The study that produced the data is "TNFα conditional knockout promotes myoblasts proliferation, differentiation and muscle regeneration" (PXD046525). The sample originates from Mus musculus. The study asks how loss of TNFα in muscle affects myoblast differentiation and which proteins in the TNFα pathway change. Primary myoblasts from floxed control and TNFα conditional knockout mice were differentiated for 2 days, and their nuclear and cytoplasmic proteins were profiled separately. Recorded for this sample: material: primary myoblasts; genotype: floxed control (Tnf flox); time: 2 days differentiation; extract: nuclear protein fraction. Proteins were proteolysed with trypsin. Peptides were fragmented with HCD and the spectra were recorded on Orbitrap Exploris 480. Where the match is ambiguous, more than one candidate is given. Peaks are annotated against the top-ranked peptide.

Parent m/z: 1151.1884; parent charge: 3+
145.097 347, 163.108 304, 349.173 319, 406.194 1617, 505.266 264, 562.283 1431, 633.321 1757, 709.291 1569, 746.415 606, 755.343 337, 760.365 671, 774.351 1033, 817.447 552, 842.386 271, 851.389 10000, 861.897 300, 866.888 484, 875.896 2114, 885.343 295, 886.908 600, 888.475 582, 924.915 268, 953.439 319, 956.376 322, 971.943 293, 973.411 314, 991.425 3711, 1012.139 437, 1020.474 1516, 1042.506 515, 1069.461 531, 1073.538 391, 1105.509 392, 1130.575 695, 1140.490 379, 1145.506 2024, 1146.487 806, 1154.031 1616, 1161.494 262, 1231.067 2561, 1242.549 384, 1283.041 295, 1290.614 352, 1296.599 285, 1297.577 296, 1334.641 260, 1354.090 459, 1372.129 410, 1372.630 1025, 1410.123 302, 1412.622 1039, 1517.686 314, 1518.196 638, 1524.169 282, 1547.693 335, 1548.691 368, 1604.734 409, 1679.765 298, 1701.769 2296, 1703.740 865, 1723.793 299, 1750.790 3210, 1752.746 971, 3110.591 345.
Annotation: nothing assigned
Call: unassigned